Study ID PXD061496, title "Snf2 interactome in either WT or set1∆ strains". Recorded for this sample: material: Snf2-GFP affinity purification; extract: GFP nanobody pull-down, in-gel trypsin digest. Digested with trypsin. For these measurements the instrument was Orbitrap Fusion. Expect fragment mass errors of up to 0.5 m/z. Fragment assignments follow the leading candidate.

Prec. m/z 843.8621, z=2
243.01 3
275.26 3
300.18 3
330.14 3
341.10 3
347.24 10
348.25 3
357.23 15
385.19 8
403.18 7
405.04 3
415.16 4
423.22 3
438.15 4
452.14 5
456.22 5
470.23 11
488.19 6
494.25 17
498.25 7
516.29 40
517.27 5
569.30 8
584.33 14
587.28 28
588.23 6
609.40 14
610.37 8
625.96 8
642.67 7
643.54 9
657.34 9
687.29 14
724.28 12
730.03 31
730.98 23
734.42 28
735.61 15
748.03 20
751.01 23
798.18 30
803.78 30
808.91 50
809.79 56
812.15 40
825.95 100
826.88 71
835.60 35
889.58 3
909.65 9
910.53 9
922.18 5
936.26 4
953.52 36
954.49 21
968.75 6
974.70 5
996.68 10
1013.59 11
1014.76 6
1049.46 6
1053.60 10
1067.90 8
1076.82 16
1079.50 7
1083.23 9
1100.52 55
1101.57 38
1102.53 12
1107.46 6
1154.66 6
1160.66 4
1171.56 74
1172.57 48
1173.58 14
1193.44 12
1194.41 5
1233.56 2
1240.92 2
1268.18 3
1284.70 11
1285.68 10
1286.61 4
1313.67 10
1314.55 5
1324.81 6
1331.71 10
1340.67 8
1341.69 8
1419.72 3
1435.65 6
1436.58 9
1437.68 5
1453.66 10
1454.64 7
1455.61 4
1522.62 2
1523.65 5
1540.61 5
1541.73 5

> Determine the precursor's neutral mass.
Take the m/z, subtract 1.00728, multiply what remains by 2, and you get 1685.710 Da.

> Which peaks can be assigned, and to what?
347.24 y3
385.19 b4-H2O
403.18 b4
494.25 y4
498.25 b5-H2O
516.29 b5
517.27 b5 isotope
569.30 b6-H2O
587.28 b6
588.23 b6 isotope
609.40 y5
724.28 y6
734.42 b7
735.61 b7 isotope
751.01 y13 2+
953.52 y8
954.49 y8 isotope
1100.52 y9
1101.57 y9 isotope
1171.56 y10
1172.57 y10 isotope
1193.44 b11
1194.41 b11 isotope
1284.70 y11
1285.68 y11 isotope
1340.67 b12
1341.69 b12 isotope
1435.65 b13-H2O
1436.58 b13-NH3
1437.68 b13-NH3 isotope
1453.66 b13
1454.64 b13 isotope
1522.62 b14-H2O
1523.65 b14-NH3
1540.61 b14
1541.73 b14 isotope

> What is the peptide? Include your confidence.
ADTDLAM[Oxidation]NDDDFLSK - 0.99

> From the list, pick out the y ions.
y3, y4, y5, y6, y8, y9, y10, y11 and y13.

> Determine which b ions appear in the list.
b4, b5, b6, b7, b11, b12, b13 and b14.

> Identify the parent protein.
Transcription regulatory protein SNF2 (SNF2, P22082), residues 1427 to 1441.

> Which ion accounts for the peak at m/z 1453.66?
m/z 1453.66 is identified as b13, representing the first 13 residues (ADTDLAMNDDDFL), charge 1+.